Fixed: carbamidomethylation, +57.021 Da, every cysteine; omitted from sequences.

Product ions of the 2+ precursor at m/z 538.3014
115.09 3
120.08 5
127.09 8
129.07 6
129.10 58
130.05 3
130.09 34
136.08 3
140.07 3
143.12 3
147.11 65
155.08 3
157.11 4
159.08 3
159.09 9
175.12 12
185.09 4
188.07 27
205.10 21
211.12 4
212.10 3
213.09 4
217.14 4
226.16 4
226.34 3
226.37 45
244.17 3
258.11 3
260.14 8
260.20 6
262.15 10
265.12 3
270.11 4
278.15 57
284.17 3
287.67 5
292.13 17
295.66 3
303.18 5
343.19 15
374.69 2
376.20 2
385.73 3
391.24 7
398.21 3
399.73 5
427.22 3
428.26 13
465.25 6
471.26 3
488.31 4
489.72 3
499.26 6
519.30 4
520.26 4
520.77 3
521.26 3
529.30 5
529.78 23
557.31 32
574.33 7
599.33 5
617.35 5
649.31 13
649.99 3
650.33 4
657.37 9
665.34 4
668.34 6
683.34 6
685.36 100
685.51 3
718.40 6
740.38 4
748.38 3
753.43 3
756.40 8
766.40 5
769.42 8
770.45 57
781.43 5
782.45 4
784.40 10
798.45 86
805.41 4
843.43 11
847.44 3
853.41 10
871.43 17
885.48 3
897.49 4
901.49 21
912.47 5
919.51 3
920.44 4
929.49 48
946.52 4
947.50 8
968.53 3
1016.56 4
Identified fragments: b6+ (685.36); b7+ (798.45); y1+ (147.11); y1-H2O+ (129.10); a7+ (770.45); y2+ (278.15); b8+ (929.49); y1-NH3+ (130.09); b5+ (557.31); precursor-NH3++ (529.78); y8-H2O+ (901.49); b6++ (343.19); b4+ (428.26); a6+ (657.37); y2-H2O+ (260.14); y3+ (391.24); b8++ (465.25); b6-NH3+ (668.34); b7++ (399.73); b8-NH3+ (912.47); y4+ (519.30); int GT (159.08); int EQ (258.11)
Plausible peptides:
#1 RGTLEQIMK [99%]
Monoisotopic mass: 1074.5856 Da | Matched intensity: 59% | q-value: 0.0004 | Measured neutral mass: 1074.588 Da | Order not fixed by the main ion series: R1-L4

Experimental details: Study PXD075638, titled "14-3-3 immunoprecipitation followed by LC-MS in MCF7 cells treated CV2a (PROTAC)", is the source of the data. The sample was obtained from Homo sapiens. Sample details: strain: MCF7; material: cells; extract: pan-14-3-3 immunoprecipitation. Peptides were produced with trypsin as the protease. The fragmentation method was HCD, and the measurements were made on Orbitrap Exploris 480.